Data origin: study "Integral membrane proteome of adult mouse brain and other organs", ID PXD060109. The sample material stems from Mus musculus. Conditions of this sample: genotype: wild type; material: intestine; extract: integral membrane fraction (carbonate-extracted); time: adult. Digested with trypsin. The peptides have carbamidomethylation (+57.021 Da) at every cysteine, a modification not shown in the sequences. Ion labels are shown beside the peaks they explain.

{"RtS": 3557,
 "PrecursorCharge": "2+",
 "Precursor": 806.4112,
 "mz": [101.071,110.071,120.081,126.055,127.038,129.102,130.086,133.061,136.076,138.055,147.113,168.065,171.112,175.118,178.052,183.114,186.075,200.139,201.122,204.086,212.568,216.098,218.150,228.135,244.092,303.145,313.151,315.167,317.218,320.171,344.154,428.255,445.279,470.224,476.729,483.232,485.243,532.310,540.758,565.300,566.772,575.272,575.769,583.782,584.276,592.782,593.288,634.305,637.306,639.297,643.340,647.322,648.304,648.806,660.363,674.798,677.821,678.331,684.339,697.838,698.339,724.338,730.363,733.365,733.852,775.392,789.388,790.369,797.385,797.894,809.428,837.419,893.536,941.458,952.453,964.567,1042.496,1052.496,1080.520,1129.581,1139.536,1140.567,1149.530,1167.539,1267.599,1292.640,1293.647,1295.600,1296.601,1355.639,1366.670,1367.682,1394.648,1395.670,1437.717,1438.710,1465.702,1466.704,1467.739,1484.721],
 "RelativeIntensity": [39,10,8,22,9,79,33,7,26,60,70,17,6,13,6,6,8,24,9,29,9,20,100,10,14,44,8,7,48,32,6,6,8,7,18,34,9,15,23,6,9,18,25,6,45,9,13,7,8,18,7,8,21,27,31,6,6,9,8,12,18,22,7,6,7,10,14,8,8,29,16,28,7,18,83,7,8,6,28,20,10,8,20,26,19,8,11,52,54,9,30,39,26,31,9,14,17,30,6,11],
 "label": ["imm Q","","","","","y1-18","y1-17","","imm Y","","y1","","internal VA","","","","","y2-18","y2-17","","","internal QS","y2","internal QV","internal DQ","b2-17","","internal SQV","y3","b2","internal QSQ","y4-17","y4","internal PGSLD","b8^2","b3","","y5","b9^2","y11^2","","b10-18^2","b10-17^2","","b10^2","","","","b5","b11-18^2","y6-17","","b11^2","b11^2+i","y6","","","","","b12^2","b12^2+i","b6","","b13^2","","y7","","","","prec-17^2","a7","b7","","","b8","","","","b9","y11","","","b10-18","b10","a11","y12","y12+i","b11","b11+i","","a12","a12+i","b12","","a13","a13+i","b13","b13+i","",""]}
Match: YRYPGSLDQSQVAK, 99%
Molecular formula: C71H110N20O23
Calculated monoisotopic mass: 1610.8053 Da
Mass error: +1.6 ppm
Bond coverage: 11 of 13
From protein: Beta-1,4 N-acetylgalactosaminyltransferase 1 (B4galnt1, Q09200)
Organism: Mus musculus